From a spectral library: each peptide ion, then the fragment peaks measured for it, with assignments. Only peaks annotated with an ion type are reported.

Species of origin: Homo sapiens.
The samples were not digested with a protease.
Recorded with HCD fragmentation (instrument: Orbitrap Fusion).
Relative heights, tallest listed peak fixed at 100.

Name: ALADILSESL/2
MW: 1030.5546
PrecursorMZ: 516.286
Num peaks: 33
84.044 4 imm E-H2O
86.096 100 imm L/I
102.055 4 imm E
132.102 37 y1
157.134 24 a2
185.129 18 b2
189.087 4 int(SE-CO)
199.071 3 int(SE-H2O)
199.181 7 int(IL-CO)
201.124 26 y2-H2O
217.082 8 int(SE)
219.134 31 y2
227.176 6 int(IL)
229.119 8 int(DI)
300.156 11 int(LAD)
342.203 8 int(DIL)
371.194 13 b4
413.241 6 int(LADI)
417.200 7 y4-H2O
435.210 17 y4
456.284 6 a5
466.268 3 b5-H2O
484.278 18 b5
507.283 4 parent-H2O^2
548.295 11 y5
597.364 16 b6
684.397 4 b7
785.449 3 a8
795.429 5 b8-H2O
813.439 8 b8
847.447 4 y8
882.462 6 b9-H2O
900.479 18 b9
Estimated confidence: very strong, 99%

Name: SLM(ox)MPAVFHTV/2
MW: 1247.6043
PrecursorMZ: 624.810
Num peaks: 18
110.071 29 imm H
120.080 98 imm F
173.128 68 a2
201.123 24 b2
268.165 11 int(PAV)
284.160 12 b3-CH4SO
338.182 21 y3-H2O
348.159 46 b3
356.193 17 y3
479.200 21 b4
503.262 15 y4
524.753 31 y9^2
552.295 14 int(PAVFH)
615.803 16 parent-H2O^2
752.410 19 y7-H2O
770.421 100 y7
901.464 37 y8
1048.497 25 y9
Estimated confidence: very strong, 99%

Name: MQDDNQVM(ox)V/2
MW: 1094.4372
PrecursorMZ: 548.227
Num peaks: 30
84.045 13 imm Q-NH3
87.056 5 imm N
88.040 4 imm D
101.072 9 imm Q
104.054 36 imm M
118.087 14 y1
201.125 35 y2-CH4SO
231.063 4 int(DD)
243.082 6 b2-NH3
243.111 4 int(NQ)
247.114 8 y2-H2O
260.109 15 b2
265.124 100 y2
300.195 4 y3-CH4SO
364.194 19 y3
375.137 5 b3
473.168 10 int(QDDN)
516.233 18 parent-CH4SO^2
539.227 11 parent-H2O^2
539.722 11 parent-NH3^2
587.185 6 b5-NH3
604.211 12 b5
715.243 14 b6-NH3
732.270 45 b6
772.357 6 y7-CH4SO
813.326 7 b7-H2O
814.314 21 b7-NH3
831.339 59 b7
961.349 5 b8-NH3
978.376 15 b8
Estimated confidence: very strong, 99%